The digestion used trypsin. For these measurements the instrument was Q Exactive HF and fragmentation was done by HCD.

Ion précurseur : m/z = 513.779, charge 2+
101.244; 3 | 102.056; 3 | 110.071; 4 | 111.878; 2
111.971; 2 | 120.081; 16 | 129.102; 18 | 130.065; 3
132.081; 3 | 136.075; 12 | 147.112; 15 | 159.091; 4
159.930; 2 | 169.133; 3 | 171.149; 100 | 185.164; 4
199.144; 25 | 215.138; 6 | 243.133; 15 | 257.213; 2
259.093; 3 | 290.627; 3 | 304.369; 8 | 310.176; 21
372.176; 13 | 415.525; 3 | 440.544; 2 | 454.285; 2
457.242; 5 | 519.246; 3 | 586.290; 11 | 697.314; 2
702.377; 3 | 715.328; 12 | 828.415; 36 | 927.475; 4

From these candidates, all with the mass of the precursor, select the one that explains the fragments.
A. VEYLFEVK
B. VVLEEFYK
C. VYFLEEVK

VVLEEFYK, option B.

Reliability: very high
Identified fragments: 102.056 (immonium E), 120.081 (immonium F), 129.102 (y1-H2O+), 136.075 (immonium Y), 147.112 (y1+), 171.149 (a2+), 199.144 (b2+), 215.138 (int LE-CO), 243.133 (int LE), 259.093 (int EE), 310.176 (y2+), 372.176 (int LEE), 457.242 (y3+), 519.246 (int LEEF), 586.290 (y4+), 697.314 (y5-H2O+), 715.328 (y5+), 828.415 (y6+), 927.475 (y7+)